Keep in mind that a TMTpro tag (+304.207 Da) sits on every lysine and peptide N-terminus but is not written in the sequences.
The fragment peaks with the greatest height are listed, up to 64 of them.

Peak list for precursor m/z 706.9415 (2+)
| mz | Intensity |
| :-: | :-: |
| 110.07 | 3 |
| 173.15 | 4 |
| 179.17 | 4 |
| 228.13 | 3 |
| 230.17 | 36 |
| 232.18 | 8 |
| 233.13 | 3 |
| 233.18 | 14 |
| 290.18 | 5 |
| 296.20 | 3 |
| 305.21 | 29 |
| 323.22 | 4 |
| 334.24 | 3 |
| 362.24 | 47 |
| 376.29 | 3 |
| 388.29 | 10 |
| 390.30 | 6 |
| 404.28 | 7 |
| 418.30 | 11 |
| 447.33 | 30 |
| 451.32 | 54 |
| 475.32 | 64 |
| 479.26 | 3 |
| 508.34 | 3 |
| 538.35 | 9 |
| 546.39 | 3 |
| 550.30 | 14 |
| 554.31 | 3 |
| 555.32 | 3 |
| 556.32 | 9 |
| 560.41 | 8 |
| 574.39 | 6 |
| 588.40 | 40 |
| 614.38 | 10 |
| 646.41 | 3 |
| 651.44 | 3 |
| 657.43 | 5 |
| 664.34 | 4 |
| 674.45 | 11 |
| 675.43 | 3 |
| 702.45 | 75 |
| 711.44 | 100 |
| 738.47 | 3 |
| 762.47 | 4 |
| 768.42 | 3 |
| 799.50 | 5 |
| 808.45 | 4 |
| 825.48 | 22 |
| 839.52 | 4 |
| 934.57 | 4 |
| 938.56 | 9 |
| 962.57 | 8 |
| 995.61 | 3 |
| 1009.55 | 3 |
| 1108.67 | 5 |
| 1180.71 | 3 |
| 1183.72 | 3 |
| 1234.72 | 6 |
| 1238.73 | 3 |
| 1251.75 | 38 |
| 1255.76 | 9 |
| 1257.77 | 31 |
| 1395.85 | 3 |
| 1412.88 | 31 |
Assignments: 451.32 [y1+ +K] | 614.38 [y2+ +Y] | 711.44 [y3+ +P] | 825.48 [y4+ +N] | 938.56 [y5+ +L] | 362.24 [b1+ +G] | 475.32 [b2+ +I] | 588.40 [b3+ +L] | 702.45 [b4+ +N] | 799.50 [b5+ +P] | 962.57 [b6+ +Y] | 808.45 [y4-NH3+] | 334.24 [a1+] | 447.33 [a2+] | 560.41 [a3+] | 674.45 [a4+] | 934.57 [a6+] | 1412.88 [precursor+] | 228.13 [internal LN] | 305.21 [intact tag]
Assignment: GILNPYK 0.99
Mods: only the fixed ones | Formula: C54[13C]14H111N11[15N]4O16 | Error: +0.0 ppm | Cleavages seen: 6 of 6 | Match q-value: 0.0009 | Observed mass: 1411.868 Da | Order not fixed by the main ion series: none

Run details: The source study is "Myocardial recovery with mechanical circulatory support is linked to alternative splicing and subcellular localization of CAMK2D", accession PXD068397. In terms of species, the sample is from Homo sapiens. Cleaved with trypsin. Data acquired on Q Exactive HF-X. Fragment m/z values are singly charged equivalents where a charge could be assigned, and as recorded otherwise.